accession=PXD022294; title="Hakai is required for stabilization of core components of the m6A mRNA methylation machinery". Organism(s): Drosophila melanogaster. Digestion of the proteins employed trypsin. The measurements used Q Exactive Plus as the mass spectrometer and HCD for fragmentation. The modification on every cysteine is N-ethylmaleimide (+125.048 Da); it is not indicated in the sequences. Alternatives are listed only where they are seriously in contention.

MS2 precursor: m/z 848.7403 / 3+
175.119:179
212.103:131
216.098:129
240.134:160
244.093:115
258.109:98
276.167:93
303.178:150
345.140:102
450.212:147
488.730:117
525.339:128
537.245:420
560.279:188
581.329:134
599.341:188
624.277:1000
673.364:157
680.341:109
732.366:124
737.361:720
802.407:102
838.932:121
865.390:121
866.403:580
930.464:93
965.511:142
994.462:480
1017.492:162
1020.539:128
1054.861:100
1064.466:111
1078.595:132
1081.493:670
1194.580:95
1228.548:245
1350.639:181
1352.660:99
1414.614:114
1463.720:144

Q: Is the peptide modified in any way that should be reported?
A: Yes, modified as follows: oxidation on M21.

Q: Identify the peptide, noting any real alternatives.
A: EKDLISSTSTSSNLSQELSSM[Oxidation]QR
Estimated confidence: confident

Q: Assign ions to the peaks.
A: 175.119 y_1, 216.098 int. SQ, 240.134 b_2-18, 258.109 int. QE, 303.178 y_2, 345.140 int. SQE, 450.212 y_3, 488.730 y_8-18^2, 537.245 y_4, 560.279 y_5-64, 581.329 b_5-18, 599.341 b_5, 624.277 y_5, 673.364 y_6-64, 732.366 b_14^2, 737.361 y_6, 802.407 y_7-64, 866.403 y_7, 930.464 y_8-64, 994.462 y_8, 1017.492 y_9-64, 1064.466 y_9-17, 1081.493 y_9, 1194.580 y_10, 1350.639 b_13, 1463.720 b_14

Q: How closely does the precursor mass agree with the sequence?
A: The error is -1.2 ppm, given a calculated m/z of 848.7413.

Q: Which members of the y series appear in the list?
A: y1, y2, y3, y4, y5, y6, y7, y8, y9 and y10.